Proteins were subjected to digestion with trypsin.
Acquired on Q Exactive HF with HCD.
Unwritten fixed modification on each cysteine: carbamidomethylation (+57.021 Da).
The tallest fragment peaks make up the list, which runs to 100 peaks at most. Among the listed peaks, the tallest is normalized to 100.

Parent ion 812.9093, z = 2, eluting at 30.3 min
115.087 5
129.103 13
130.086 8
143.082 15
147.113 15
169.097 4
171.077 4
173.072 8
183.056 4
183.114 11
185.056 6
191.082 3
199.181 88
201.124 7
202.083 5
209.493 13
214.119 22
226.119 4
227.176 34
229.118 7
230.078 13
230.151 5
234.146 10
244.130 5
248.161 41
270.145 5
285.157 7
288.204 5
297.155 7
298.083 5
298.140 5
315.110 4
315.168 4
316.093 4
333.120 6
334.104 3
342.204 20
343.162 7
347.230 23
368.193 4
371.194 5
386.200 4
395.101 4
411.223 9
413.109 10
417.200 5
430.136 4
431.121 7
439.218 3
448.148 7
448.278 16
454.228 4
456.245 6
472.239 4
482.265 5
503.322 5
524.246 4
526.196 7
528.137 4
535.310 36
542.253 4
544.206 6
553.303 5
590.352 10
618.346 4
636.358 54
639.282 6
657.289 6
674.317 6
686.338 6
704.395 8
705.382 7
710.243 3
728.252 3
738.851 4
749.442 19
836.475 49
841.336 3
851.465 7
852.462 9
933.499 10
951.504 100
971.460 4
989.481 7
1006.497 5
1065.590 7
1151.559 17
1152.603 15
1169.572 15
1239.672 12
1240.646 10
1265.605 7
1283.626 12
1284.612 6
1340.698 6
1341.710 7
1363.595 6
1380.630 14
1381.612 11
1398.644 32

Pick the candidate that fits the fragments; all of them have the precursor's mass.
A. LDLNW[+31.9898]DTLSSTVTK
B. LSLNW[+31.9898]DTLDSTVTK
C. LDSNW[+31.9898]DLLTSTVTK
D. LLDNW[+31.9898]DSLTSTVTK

D (LLDNW[+31.9898]DSLTSTVTK). Matching b and y ions: 13 for A, 6 for B, 8 for C and 16 for D.

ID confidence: 0.90
What each peak is: y1-H2O (129.103); y1-NH3 (130.086); y1 (147.113); SL-H2O internal (183.114); a2 (199.181); SL internal (201.124); DN-CO internal (202.083); b2 (227.176); LD internal (229.118); DN internal (230.078); y2-H2O (230.151); y2 (248.161); NW[+31.9898] internal (333.120); W[+31.9898]D internal (334.104); b3 (342.204); LDN internal (343.162); y3 (347.230); DSLT internal (417.200); b4-NH3 (439.218); DNW[+31.9898] internal (448.148); y4 (448.278); b4 (456.245); y5 (535.310); y6-H2O (618.346); y6 (636.358); b5-NH3 (657.289); b5 (674.317); y7 (749.442); y8 (836.475); y9-H2O (933.499); y9 (951.504); y10-H2O (1151.559); y10 (1169.572); y11-H2O (1265.605); y11 (1283.626); y12-H2O (1380.630); y12-NH3 (1381.612); y12 (1398.644)